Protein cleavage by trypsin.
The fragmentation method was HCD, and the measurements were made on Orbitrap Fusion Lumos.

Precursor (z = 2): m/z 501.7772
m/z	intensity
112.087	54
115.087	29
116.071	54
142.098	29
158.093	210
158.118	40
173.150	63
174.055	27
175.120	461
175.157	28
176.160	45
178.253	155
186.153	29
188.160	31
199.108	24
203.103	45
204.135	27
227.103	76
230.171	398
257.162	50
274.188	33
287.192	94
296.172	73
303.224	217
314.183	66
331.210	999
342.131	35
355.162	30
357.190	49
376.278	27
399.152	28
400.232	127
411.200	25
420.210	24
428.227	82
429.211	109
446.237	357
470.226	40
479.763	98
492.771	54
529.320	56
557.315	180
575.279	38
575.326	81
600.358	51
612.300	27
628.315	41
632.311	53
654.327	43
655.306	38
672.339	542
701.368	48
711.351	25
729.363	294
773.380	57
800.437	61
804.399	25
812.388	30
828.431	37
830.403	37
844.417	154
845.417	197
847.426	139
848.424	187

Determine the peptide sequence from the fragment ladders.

The precursor at m/z 501.7772, charge 2+, has a neutral mass of 1001.540 Da.

y series, read from the C-terminus, starting from water plus a proton (19.018):
y1 175.120: +156.102 = R
y2 274.188: +99.068 = V
y3 331.210: +57.022 = G
y4 446.237: +115.027 = D
y5 575.279: +129.042 = E
From the last y ion to the intact peptide (MH+): 427.27 = a gap consistent with P + T, after taking off the terminal +229.16

Starting from a proton (1.007), the b series reads from the N-terminus:
b? 557.315: +556.308 = a gap, left open
b? 672.339: +115.024 = D
b? 729.363: +57.024 = G
b? 828.431: +99.068 = V
Remainder from the last b ion to MH+ minus water: 156.11 = R

That gives [gap 427.27]EDGVR; these steps do not settle the rest.

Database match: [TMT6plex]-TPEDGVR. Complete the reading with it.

427.27: [TMT6plex]-TP, 427.263 by calculation
Peptide mass: 1001.534 Da (calculated).

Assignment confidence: 99%
Matched peaks: 112.09 is R-NH3 immonium | 158.09 is y1-NH3 | 175.12 is y1 | 199.11 is internal PE-CO | 227.10 is internal PE | 230.17 is cleaved tag | 257.16 is y2-NH3 | 274.19 is y2 | 303.22 is a1 | 314.18 is y3-NH3 | 331.21 is y3 | 342.13 is internal PED | 399.15 is internal PEDG | 428.23 is y4-H2O | 429.21 is y4-NH3 | 446.24 is y4 | 492.77 is precursor-H2O²⁺ | 529.32 is a3 | 557.32 is b3 | 575.28 is y5 | 654.33 is b4-H2O | 655.31 is y6-NH3 | 672.34 is b4 | 701.37 is a5 | 711.35 is b5-H2O | 729.36 is b5 | 800.44 is a6 | 828.43 is b6